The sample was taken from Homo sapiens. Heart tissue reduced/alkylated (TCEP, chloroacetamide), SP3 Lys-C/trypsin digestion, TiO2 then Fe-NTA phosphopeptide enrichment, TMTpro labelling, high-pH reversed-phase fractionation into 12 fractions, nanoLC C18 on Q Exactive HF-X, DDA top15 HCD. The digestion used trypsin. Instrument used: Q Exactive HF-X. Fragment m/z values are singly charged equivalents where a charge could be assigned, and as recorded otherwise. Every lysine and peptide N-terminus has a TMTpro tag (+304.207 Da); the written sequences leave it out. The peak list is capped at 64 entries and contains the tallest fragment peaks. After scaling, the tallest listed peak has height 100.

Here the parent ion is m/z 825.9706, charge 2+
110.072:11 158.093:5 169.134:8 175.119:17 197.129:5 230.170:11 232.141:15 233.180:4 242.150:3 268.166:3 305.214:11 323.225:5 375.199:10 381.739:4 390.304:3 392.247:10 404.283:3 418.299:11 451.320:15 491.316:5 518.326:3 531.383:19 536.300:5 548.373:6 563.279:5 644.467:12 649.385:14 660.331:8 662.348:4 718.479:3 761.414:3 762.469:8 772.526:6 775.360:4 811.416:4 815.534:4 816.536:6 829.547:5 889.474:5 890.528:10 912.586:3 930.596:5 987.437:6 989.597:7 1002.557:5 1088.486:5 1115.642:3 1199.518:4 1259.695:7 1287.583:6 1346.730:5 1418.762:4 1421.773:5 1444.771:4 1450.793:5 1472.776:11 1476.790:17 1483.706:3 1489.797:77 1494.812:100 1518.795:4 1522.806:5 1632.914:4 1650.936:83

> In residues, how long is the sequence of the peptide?
It contains 13 residues.

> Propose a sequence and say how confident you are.
SGSLIQVVTTEGR
Confidence: confident

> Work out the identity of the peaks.
158.09 is y1-NH3, 175.12 is y1, 232.14 is y2, 305.21 is tag ion, 392.25 is b1, 536.30 is b3, 563.28 is y5, 649.39 is b4, 662.35 is y6, 761.41 is y7, 762.47 is b5, 889.47 is y8, 890.53 is b6, 989.60 is b7, 1002.56 is y9, 1115.64 is y10, 1259.70 is y12, 1650.94 is precursor

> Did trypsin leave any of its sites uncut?
Zero missed sites.

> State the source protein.
Dihydropteridine reductase (QDPR, P09417), residues 224 to 236.

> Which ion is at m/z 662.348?
Assignment for m/z 662.348: y6, i.e. the last 6 residues (VTTEGR), charge 1+.